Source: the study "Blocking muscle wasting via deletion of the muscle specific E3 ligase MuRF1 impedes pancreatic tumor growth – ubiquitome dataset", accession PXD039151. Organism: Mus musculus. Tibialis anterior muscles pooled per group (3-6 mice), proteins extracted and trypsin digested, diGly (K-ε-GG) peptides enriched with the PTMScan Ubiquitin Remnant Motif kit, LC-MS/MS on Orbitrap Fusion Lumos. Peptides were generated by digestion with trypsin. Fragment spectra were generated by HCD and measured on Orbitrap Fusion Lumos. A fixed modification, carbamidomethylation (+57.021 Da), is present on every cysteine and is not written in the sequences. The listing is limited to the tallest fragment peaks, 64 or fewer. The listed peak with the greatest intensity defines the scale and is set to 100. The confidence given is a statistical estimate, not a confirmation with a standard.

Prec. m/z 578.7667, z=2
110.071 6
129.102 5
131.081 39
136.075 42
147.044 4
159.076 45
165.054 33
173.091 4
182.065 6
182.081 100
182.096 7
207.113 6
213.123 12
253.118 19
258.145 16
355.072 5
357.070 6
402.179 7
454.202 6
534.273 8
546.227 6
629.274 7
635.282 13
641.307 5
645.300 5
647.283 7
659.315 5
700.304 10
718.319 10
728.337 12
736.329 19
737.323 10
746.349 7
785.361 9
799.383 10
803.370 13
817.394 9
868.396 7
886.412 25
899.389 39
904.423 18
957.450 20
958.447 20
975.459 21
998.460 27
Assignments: 110.071 = imm(H), 131.081 = a2+, 136.075 = imm(Y), 159.076 = b2+, 173.091 = internal TA, 182.081 = y1+, 253.118 = y2+, 258.145 = b3+, 402.179 = internal YTH, 635.282 = y6+, 641.307 = b6-H2O+, 659.315 = b6+, 718.319 = y7-H2O+, 736.329 = y7+, 785.361 = b8-H2O+, 803.370 = b8+, 886.412 = b9-H2O+, 899.389 = y8+, 904.423 = b9+, 957.450 = b10-H2O+, 958.447 = b10-H2O+ 13C, 975.459 = b10+, 998.460 = y9+
Match: SAVYTHGSTAY (confidence 98%)
Matched intensity: 74%
Backbone bonds with an ion: 8 of 10
Measured neutral mass: 1155.519 Da
Stretches of unproven order: S1-A2, G7-S8